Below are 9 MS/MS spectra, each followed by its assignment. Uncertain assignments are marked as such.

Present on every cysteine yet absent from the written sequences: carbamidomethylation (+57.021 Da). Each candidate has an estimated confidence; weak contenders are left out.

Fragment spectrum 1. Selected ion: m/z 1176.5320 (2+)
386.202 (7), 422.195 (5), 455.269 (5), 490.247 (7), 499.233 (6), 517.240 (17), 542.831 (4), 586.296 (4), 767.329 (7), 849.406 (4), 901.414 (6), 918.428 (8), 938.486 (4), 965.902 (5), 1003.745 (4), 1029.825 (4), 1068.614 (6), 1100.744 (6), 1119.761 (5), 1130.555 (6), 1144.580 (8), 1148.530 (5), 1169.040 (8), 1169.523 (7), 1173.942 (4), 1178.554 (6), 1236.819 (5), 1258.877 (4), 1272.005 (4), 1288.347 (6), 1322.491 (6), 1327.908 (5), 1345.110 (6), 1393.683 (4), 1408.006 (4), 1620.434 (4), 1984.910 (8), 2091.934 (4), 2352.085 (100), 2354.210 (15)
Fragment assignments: 517.240 b5 | 918.428 y15^2 | 499.233 b5-H2O | 1148.530 y9 | 586.296 y4
Candidate: MSAQVPMNMTITGCMLTFYR [60%] / something else [40%]
Precursor neutral mass: 2351.049 Da

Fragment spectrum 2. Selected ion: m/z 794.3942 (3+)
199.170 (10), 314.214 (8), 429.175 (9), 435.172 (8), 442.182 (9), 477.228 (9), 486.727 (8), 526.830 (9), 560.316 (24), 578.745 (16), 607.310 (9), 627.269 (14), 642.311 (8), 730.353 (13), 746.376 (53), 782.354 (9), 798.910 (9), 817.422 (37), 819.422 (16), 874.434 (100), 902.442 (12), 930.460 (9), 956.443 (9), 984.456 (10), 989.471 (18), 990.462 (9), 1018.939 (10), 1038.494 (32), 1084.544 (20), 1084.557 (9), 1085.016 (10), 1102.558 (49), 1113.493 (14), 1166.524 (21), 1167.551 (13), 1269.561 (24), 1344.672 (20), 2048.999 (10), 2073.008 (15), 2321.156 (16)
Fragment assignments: 874.434 y9 | 746.376 y7 | 1102.558 b10 | 817.422 y8 | 560.316 y5 | 1166.524 y11 | 1344.672 b12 | 1084.544 b10-H2O | 989.471 b9 | 730.353 b6 | 902.442 b8 | 486.727 b9-NH3^2
Candidate: KNQMDIATSLLEYGADANAVTR [90%]
Precursor error: -3.6 ppm; Source protein: Ankyrin-3 (Ank3, G5E8K5); Organism: Mus musculus; Precursor neutral mass: 2380.161 Da; Order not shown by the fragments: K1-I6, A7-T8, D16-A17, N18-R22

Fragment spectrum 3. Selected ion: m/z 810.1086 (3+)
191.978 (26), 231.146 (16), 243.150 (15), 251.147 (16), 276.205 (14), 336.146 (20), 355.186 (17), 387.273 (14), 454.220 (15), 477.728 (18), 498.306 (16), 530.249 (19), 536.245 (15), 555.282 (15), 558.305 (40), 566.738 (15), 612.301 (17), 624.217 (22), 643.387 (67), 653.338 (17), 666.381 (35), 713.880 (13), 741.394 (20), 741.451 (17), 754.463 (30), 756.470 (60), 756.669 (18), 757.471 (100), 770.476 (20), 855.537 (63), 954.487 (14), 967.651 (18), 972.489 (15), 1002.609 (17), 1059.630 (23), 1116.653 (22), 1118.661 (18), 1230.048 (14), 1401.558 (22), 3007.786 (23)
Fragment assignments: 643.387 y5 | 855.537 y7 | 756.470 y6 | 1059.630 y9 | 1116.653 y10 | 741.394 b7 | 1002.609 y8 | 498.306 y4-NH3 | 387.273 y3
Candidate: VINQSQAETIDLGGFVLQQLVR [90%]
Precursor error: -3.4 ppm; Source protein: Lamin tail domain-containing protein 2 (Lmntd2, Q0VET5); Organism: Mus musculus; Precursor neutral mass: 2427.304 Da; Order not shown by the fragments: V1-A7, E8-L12, L20-R22

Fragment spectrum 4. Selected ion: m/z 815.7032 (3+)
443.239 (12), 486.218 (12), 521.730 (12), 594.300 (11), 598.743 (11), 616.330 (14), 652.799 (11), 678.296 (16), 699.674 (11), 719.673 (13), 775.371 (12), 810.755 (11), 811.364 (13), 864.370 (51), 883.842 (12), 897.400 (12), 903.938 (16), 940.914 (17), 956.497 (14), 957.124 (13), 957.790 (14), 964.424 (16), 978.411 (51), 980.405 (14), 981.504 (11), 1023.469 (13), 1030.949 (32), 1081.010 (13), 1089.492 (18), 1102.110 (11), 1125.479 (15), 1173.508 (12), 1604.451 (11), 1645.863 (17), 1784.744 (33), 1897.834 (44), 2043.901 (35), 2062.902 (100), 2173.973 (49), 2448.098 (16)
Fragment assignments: 864.370 y7 | 978.411 y8 | 2173.973 y18 | 1897.834 y16 | 1784.744 y15 | 1030.949 y17^2 | 678.296 y6 | 1125.479 y9
Candidate: GDVLYLGHYQSSFNWDDETAK [90%]
Precursor error: -1.8 ppm; Source protein: Protein OS-9 (Os9, Q8K2C7); Organism: Mus musculus; Precursor neutral mass: 2444.088 Da; Order not shown by the fragments: G1-V3, G7-S12, D16-K21

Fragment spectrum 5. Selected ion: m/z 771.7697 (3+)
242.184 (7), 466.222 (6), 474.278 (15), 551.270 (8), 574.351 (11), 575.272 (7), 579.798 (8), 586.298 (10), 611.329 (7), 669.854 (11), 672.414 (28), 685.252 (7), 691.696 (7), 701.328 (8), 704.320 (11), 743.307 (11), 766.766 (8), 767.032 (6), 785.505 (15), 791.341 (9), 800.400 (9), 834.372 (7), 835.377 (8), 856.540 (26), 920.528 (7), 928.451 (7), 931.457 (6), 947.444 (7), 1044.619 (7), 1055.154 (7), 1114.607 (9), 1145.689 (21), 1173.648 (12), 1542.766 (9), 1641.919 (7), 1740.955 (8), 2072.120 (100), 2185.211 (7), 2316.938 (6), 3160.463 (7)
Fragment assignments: 2072.120 y18 | 672.414 y5 | 856.540 y7 | 785.505 y6 | 474.278 y3 | 1173.648 y10 | 669.854 b12-H2O^2 | 586.298 internal PISCK | 701.328 internal PISCKD | 1740.955 b16 | 920.528 b17^2 | 1641.919 b15 | 1044.619 y9 | 242.184 b2
Candidate: LKPISCKDVVESTALVVWLR [90%]
Precursor error: -2.3 ppm; Source protein: Protein disulfide-isomerase-like protein of the testis (Pdilt, Q9DAN1); Organism: Mus musculus; Precursor neutral mass: 2312.287 Da; Order not shown by the fragments: L1-K2, P3-V10, S12-T13, W18-R20

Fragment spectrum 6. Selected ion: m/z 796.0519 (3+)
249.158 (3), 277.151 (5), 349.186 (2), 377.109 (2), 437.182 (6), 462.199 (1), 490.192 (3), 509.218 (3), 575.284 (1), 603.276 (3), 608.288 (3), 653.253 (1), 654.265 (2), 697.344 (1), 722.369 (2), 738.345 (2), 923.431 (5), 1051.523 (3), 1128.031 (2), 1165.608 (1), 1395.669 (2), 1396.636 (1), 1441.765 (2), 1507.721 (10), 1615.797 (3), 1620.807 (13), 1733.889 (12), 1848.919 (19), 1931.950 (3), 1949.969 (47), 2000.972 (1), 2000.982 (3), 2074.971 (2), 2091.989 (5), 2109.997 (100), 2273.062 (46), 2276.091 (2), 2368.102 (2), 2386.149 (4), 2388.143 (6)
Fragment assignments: 2109.997 y18 | 1949.969 y17 | 2273.062 y19 | 1848.919 y16 | 1620.807 y14 | 1733.889 y15 | 1507.721 y13 | 437.182 b3 | 2091.989 b18-NH3 | 923.431 y8 | 277.151 b2 | 2386.149 p | 1931.950 y17-H2O | 608.288 y5 | 249.158 a2 | 490.192 internal CTDL | 509.218 y4 | 1051.523 y9 | 349.186 y3 | 1128.031 y19-H2O^2 | 697.344 y12^2 | 653.253 b5
Candidate: IYCTDLLNNDLKDSIVCAMK [99%]
Precursor error: -1.7 ppm; Source protein: Sperm acrosome membrane-associated protein 3 (Spaca3, Q9D9X8); Organism: Mus musculus; Precursor neutral mass: 2385.134 Da; Order not shown by the fragments: N9-L11, D13-I15, A18-K20

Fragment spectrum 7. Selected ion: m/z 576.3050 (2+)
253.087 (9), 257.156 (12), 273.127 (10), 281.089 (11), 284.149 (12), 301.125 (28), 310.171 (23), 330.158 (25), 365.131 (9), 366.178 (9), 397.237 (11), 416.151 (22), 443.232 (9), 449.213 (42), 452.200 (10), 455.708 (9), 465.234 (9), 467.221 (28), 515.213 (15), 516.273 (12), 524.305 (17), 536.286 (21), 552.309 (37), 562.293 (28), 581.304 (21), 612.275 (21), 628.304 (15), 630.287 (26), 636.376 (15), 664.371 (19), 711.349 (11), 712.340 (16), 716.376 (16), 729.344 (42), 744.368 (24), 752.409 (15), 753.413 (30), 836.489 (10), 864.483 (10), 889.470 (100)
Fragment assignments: 889.470 y7 | 729.344 b6 | 467.221 internal HDIT | 310.171 y2 | 416.151 internal YHD | 524.305 y4 | 628.304 b5 | 515.213 b4 | 752.409 y6 | 711.349 b6-H2O
Candidate: VYHDITLYK [99%]
Precursor error: -5.9 ppm; Source protein: Cilia- and flagella-associated protein 144 (Cfap144, Q5NC57); Organism: Mus musculus; Precursor neutral mass: 1150.595 Da; Order not shown by the fragments: V1-Y2, Y8-K9

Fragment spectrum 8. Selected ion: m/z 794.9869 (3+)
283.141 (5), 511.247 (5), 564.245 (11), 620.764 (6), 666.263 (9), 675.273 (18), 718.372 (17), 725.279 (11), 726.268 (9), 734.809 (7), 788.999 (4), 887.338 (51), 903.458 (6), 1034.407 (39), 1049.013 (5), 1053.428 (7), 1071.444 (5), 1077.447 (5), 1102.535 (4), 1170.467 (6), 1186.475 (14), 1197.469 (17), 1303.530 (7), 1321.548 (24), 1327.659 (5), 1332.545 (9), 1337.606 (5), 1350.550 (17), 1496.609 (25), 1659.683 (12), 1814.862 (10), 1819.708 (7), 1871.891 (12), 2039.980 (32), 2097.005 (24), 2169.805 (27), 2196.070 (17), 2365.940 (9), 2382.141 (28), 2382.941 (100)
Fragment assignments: 2382.941 p | 887.338 y6 | 1034.407 y7 | 1496.609 b12 | 675.273 b11^2 | 1197.469 y8 | 1186.475 b10 | 1659.683 b13 | 564.245 y4 | 666.263 b11-H2O^2 | 1819.708 b14
Candidate: VNHKEEDSCSYFYCMEER [90%]
Precursor error: +1.6 ppm; Source protein: Murinoglobulin-1 (Mug1, P28665); Organism: Mus musculus; Precursor neutral mass: 2381.939 Da; Order not shown by the fragments: V1-S10, M15-R18

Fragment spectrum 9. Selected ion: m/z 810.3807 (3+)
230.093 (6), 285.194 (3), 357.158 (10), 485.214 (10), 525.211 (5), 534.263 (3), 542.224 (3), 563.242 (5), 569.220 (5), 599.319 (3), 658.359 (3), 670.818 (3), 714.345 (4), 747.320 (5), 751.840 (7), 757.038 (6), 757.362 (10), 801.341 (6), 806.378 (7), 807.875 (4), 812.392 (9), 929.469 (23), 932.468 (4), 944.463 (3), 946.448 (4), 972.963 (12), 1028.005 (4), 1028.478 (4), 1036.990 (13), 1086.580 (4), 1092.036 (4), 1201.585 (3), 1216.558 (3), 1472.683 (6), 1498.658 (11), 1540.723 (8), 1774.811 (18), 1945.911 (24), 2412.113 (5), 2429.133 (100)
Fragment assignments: 2429.133 p | 929.469 y11 | 1774.811 y19 | 1036.990 y22^2 | 972.963 y21^2 | 1498.658 y17 | 485.214 b4 | 357.158 b3 | 806.378 y18^2 | 757.038 y24^3 | 230.093 a2 | 525.211 b5-NH3 | 1028.478 b21^2 | 1028.005 y22-H2O^2 | 658.359 internal PVQGLY | 944.463 y20^2
Candidate: CPVQGLYLCGSGAHPGGGVMGAAGR [90%]
Precursor error: +0.2 ppm; Source protein: Pyridine nucleotide-disulfide oxidoreductase domain-containing protein 2 (Pyroxd2, Q3U4I7); Organism: Mus musculus; Precursor neutral mass: 2428.120 Da; Order not shown by the fragments: P2-V3, C9-H14, P15-G21, A22-R25

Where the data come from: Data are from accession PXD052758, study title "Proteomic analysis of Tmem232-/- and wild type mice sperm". Sample organism: Mus musculus. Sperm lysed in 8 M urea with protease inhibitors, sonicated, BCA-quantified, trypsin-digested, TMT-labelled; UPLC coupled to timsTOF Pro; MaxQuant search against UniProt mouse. Proteins were cut into peptides with trypsin. Instrument of acquisition: timsTOF Pro. Charge deconvolution was applied to those fragments whose charge was readable.